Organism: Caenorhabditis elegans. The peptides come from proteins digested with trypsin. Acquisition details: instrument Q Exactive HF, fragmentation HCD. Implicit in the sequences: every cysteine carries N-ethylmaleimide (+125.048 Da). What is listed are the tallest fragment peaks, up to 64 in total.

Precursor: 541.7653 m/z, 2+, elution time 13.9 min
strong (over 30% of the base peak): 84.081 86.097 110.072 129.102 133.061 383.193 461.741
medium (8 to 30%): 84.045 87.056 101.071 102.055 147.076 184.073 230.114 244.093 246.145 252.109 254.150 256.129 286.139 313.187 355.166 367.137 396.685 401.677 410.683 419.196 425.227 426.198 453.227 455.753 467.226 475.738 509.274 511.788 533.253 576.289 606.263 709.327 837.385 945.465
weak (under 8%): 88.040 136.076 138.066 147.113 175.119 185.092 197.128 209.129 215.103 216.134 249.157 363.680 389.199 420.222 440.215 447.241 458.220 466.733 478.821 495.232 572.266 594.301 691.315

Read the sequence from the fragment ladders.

The precursor ion at m/z 541.7653 carries charge 2+, so its neutral mass is 1081.516 Da.

The y series is read from the C-terminus and starts from water plus a proton (19.018):
y1 133.061: +114.043 = N
y2 246.145: +113.084 = L/I
y(n) 945.465: +699.320 = residues not identified by this step
MH+ - last y ion: 137.06 = H

b ions in order from the N-terminus, measured from a proton (1.007):
b2 252.109: +251.102 = possibly H + N (order not shown)
b3 367.137: +115.028 = D
b4 495.232: +128.095 = K
b5 594.301: +99.069 = V
b6 709.327: +115.026 = D
b7 837.385: +128.058 = Q
End of the b ladder to MH+ - H2O: 227.13 = possibly A + R, or L/I + N, or Q + V (order not shown)

b 252.109 plus y 945.465 differs from the neutral mass plus two protons by 114.04 = N

Answer: the peptide is HNDKVDQIN, with calculated mass 1081.515 Da. The ladders do not distinguish L from I.

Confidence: confident
Peak identities: Imm-H at 110.072 | y1 at 133.061 | Imm-L/I at 86.097 | Imm-K-17 at 84.081 | parent-17^2 at 533.253 | b7 at 837.385 | b8^2 at 475.738 | b7-17^2 at 410.683 | b2 at 252.109 | y2 at 246.145 | b6^2 at 355.166 | b7^2 at 419.196 | internal-DQ at 244.093 | Imm-Q-17 at 84.045 | b5-18 at 576.289 | b6 at 709.327 | b8-17^2 at 467.226 | Imm-Q at 101.071 | y8 at 945.465 | b3 at 367.137 | Imm-N at 87.056 | b6-18 at 691.315 | b4 at 495.232 | internal-VD at 215.103 | Imm-D at 88.040 | b5 at 594.301 | b8-18^2 at 466.733